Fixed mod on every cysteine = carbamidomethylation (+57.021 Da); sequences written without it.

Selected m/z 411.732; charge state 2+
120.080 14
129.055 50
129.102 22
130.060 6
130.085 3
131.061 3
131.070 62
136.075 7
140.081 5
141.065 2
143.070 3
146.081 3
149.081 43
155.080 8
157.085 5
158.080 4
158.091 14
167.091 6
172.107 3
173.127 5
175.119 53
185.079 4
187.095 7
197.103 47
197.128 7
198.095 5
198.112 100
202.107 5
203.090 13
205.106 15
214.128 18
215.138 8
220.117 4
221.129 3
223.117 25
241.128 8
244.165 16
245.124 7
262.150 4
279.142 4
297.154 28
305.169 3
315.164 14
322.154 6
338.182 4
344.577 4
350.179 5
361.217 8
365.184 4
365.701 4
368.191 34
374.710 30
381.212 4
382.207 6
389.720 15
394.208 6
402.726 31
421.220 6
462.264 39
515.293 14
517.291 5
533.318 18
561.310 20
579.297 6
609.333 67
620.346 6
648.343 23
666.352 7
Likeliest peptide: GRFTVSR
Match confidence: 95%
Also possible: none close
Molecular formula: C35H59N13O10 | Backbone bonds with an ion: 5 of 6 | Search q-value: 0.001 | Observed mass: 821.449 Da | Residues whose order the peaks leave open: G1-R2
Assigned peaks:
m/z 120.08: Imm-F
m/z 158.09: y1-NH3
m/z 175.12: y1
m/z 197.10: b2-NH3
m/z 214.13: b2
m/z 245.12: y2-NH3
m/z 262.15: y2
m/z 305.17: y5²⁺
m/z 361.22: y3
m/z 374.71: y6-NH3²⁺
m/z 402.73: precursor-H2O²⁺
m/z 462.26: y4
m/z 533.32: a5
m/z 561.31: b5
m/z 609.33: y5
m/z 620.35: a6
m/z 648.34: b6

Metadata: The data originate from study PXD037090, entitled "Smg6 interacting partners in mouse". The sample comes from Mus musculus. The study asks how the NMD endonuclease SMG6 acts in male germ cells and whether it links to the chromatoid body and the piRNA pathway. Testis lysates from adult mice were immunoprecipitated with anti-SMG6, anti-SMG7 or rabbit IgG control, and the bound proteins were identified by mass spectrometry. The sample was digested using trypsin. The measurements used LTQ Orbitrap Elite as the mass spectrometer and HCD for fragmentation.